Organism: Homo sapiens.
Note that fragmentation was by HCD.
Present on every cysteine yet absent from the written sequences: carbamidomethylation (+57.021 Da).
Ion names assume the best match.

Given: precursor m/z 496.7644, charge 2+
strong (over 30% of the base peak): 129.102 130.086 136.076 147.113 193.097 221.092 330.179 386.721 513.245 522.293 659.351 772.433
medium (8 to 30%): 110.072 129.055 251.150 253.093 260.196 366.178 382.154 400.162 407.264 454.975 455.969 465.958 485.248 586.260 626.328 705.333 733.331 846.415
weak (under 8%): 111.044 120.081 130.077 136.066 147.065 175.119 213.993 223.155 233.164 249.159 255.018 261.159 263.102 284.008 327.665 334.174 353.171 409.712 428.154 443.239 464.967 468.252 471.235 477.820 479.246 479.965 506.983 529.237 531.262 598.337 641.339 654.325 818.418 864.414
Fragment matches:
147.11 y1
260.20 y2
407.26 y3
522.29 y4
659.35 y5
330.18 y5++
772.43 y6
386.72 y6++
468.25 y7++
221.09 b2
334.17 b3
471.24 b4
586.26 b5
733.33 b6
846.42 b7
129.10 y1-H2O
130.09 y1-NH3
641.34 y5-H2O
193.10 a2
443.24 a4
705.33 a6
818.42 a7
223.16 LH-CO internal
233.16 FL-CO internal
251.15 LH internal
253.09 HD internal
261.16 FL internal
263.10 DF internal
366.18 LHD internal
400.16 HDF internal
513.25 LHDF internal
529.24 YLHD internal
110.07 immonium H
120.08 immonium F
136.08 immonium Y
Shortlist:
1. GYLHDFLK: 0.99
Elemental formula: C48H69N11O12 | Mass error: +1.5 ppm | Backbone bonds with an ion: 7 of 7 | Protein: Mortality factor 4-like protein 2 (MORF4L2, Q15014) | Protein positions: 254-261 | Order not shown by the fragments: none